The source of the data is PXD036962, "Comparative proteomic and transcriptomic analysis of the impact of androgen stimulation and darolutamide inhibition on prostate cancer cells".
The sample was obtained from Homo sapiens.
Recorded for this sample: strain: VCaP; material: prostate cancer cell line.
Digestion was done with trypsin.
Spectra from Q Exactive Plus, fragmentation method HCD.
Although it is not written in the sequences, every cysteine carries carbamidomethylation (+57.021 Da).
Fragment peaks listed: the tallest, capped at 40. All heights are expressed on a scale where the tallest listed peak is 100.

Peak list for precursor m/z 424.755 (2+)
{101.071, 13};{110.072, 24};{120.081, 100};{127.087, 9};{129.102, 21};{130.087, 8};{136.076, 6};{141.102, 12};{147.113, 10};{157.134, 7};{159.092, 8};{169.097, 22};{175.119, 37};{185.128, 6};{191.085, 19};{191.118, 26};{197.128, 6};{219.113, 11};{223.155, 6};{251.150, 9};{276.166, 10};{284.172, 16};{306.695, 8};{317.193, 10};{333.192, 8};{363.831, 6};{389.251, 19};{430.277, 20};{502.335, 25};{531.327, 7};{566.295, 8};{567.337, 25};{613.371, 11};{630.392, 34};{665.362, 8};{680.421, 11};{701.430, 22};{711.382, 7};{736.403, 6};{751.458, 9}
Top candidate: FAQILTR
Certainty: high, 99%
Other possibilities: none found
Calculated mass: 847.4916 Da | Matched intensity: 50% | Backbone bonds with an ion: 6 of 6 | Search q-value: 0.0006 | Protein: von Willebrand factor A domain-containing protein 8 (VWA8, A3KMH1) | Position in protein: 1844-1850 | Measured neutral mass: 847.495 Da | Stretches of unproven order: none
Fragment assignments:
101.07,imm(Q)
120.08,imm(F)
175.12,y1
191.12,a2
219.11,b2
276.17,y2
306.70,y5-H2O(2+)
389.25,y3
502.34,y4
613.37,y5-NH3
630.39,y5
701.43,y6